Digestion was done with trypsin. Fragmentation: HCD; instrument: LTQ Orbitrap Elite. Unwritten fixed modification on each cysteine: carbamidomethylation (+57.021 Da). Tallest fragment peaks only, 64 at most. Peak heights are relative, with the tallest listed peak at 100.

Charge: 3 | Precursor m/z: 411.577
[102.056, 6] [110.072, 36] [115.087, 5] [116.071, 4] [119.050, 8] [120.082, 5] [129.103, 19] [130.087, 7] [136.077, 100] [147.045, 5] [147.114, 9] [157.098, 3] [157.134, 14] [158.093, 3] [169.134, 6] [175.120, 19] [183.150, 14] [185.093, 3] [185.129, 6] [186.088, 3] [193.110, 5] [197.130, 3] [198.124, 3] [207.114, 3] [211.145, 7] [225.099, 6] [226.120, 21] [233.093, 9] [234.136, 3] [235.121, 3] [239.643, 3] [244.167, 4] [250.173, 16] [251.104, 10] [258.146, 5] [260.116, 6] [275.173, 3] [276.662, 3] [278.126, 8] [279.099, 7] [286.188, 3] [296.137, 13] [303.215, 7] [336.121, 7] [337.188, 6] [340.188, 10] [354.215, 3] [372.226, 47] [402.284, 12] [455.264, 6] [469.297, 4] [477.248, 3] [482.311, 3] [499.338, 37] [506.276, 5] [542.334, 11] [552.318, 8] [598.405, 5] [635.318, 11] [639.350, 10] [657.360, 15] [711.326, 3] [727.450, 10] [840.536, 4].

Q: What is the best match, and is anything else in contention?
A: ASHPIEVPVKR (prob. 99%)

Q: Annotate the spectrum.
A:
imm E	102.056
imm H	110.072
y1-NH3	158.093
y1	175.120
y4(2+)	250.173
b3-H2O	278.126
y2-NH3	286.188
b3	296.137
y2	303.215
internal PIE	340.188
y3	402.284
y8(2+)	469.297
internal HPIE	477.248
y4-NH3	482.311
y4	499.338
b5	506.276
y5	598.405
b6	635.318
y6	727.450
y7	840.536
Likely interfering peptide: YDGLPQK, charge 2, m/z 410.72; its peaks: y1 147.114, y2 275.173, b2 279.099, b3 336.121, y3 372.226, y5 542.334, y6 657.360